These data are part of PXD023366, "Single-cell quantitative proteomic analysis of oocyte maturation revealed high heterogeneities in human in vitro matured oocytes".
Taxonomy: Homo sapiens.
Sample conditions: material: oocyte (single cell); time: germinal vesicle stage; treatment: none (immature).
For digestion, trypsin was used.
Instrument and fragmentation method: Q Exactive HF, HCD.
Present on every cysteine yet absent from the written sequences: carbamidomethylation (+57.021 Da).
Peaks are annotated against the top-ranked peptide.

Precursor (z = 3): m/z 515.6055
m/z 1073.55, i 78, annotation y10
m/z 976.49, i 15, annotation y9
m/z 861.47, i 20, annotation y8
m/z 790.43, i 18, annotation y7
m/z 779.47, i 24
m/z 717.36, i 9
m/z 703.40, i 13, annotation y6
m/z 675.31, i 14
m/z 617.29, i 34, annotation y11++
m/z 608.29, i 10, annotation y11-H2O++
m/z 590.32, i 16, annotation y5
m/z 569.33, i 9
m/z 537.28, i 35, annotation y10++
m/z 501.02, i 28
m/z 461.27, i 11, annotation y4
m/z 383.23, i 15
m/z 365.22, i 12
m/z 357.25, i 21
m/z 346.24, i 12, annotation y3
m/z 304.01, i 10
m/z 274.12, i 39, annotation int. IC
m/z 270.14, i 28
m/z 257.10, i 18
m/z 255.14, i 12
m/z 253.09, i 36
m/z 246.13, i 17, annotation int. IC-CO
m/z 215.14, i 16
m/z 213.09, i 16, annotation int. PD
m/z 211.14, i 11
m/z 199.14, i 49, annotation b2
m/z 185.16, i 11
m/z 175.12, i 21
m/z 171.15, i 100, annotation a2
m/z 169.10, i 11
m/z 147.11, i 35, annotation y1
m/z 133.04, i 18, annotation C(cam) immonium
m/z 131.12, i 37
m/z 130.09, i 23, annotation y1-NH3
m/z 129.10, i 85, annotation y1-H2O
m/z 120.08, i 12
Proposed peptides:
1. VVICPDASLEDAKK (confident, 99%)
Formula: C66H113N17O23S
Monoisotopic mass: 1543.7916 Da
Precursor mass error: +2.0 ppm
Bonds covered: 11 of 13
Organism: Homo sapiens
Precursor neutral mass: 1543.795 Da
Peptide ends: one end was not made by the enzyme
Order not shown by the fragments: A12-K13